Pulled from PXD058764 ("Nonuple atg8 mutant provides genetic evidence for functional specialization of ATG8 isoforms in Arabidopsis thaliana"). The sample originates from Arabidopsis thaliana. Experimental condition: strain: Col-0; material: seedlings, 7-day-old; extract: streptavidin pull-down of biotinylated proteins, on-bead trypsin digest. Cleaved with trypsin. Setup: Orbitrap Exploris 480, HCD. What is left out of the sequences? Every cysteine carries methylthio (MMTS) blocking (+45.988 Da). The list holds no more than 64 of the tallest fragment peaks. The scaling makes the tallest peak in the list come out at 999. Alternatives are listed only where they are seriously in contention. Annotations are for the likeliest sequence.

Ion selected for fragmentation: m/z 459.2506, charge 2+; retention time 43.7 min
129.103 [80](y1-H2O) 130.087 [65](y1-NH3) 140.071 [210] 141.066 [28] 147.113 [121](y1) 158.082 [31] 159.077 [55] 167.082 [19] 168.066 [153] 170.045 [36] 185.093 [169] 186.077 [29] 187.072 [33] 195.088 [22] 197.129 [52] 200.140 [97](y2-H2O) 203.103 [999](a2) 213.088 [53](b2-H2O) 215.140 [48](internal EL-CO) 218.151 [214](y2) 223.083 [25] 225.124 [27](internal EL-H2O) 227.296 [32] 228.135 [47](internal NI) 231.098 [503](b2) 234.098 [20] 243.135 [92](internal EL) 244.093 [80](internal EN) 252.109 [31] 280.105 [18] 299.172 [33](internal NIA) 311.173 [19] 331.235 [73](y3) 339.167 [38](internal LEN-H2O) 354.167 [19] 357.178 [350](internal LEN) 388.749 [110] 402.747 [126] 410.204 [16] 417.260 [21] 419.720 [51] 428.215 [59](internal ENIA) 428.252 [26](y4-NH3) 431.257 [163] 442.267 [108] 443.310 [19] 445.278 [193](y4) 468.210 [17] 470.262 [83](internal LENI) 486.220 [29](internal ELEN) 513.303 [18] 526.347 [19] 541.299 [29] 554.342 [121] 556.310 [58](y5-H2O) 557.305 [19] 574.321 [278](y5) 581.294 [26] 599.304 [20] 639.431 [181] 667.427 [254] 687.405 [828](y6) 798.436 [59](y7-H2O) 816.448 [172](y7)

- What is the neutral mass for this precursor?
  916.487 Da, obtained as 2 × (m/z − 1.00728).

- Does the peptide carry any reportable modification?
  No modification to report.

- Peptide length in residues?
  Length: 8 residues.

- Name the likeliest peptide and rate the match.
  #1 TELENIAK (0.99)